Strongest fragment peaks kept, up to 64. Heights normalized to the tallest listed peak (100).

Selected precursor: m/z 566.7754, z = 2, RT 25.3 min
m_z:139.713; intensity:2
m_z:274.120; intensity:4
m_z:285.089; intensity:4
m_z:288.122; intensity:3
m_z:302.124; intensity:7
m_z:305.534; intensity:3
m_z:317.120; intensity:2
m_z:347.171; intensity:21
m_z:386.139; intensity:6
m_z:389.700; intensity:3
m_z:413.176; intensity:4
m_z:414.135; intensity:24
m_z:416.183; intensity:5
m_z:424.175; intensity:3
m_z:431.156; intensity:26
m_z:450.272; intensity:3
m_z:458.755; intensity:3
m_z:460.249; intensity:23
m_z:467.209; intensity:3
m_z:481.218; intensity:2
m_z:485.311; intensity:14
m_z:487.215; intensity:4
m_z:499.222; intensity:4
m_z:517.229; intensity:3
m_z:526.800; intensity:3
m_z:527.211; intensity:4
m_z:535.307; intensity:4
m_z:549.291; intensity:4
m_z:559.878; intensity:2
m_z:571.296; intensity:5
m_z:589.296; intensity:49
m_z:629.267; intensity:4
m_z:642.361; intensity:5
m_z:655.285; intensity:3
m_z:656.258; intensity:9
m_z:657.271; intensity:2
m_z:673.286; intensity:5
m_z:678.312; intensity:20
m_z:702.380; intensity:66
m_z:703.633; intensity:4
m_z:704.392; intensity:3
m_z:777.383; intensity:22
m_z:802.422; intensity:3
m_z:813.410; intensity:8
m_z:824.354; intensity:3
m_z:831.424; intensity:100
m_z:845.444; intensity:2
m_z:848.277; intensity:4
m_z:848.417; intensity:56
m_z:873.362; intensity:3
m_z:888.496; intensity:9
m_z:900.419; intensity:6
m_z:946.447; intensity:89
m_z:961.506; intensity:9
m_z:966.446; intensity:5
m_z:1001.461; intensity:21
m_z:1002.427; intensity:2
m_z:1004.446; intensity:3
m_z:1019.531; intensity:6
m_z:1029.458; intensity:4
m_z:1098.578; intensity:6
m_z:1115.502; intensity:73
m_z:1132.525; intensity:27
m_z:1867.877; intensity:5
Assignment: WDEIEIGDR
Confidence in the match: very likely
Error: +14.6 ppm; Explained intensity: 50%; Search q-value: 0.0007; Precursor neutral mass: 1131.536 Da; Stretches of unproven order: G7-R9
Peak annotations: 831.424: y7; 946.447: y8; 702.380: y6; 589.296: y5; 1132.525: p; 431.156: b3; 460.249: y4; 347.171: y3; 813.410: y7-H2O; 673.286: b5; 274.120: a2; 655.285: b5-H2O

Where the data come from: This sample is of Phytophthora nicotianae origin. Conditions of this sample: material: zoospore flagella membrane fraction; time: zoospore stage; medium: V8 liquid medium, then 2% water agar for 7 days, zoospores released in water; extract: membrane-enriched (Mem-PER), SDS-PAGE gel band in-gel tryptic digest. The proteins had been digested by trypsin. For these measurements the instrument was timsTOF Pro.